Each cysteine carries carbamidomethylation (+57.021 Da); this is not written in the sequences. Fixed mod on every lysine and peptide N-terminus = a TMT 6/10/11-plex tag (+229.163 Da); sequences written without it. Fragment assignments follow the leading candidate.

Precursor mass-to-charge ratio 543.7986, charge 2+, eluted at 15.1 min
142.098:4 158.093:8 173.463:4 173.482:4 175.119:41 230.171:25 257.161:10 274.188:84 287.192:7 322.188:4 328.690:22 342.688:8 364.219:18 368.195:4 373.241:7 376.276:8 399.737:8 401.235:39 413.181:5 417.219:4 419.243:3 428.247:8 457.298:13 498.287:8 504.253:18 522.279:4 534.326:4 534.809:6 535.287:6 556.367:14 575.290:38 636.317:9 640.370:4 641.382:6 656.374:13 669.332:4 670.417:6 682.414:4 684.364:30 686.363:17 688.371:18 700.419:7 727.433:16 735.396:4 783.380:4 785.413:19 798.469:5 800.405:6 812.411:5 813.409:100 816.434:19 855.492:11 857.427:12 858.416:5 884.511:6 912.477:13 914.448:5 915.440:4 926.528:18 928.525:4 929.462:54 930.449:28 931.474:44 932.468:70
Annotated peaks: y_1+ +R (175.12); y_2+ +V (274.19); y_5+ +PWE (686.36); y_6+ +N (800.41); b_1+ +G (287.19); b_2+ +N (401.24); b_3+ +P (498.29); b_4+ +W (684.36); b_5+ +E (813.41); b_6+ +V (912.48); y_1-NH3+ (158.09); y_2-NH3+ (257.16); y_5-NH3+ (669.33); y_6-NH3+ (783.38); a_2+ (373.24); a_4+ (656.37); a_5+ (785.41); precursor-NH3++ (535.29); PWE internal (413.18); tag ion (230.17)
Proposed peptide: GNPWEVR
How sure: high, 98%
Other contenders: none in contention
Modifications: only the fixed ones
Mass error: +0.5 ppm
Explained intensity: 44%
Bond coverage: 6 of 6
Protein's organism: Chlamydomonas reinhardtii
Order taken from the database: none

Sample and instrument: The origin of the sample is Chlamydomonas reinhardtii. Conditions of this sample: material: extracellular vesicles from culture medium. Protease: trypsin. Which instrument and fragmentation? Orbitrap Fusion and HCD.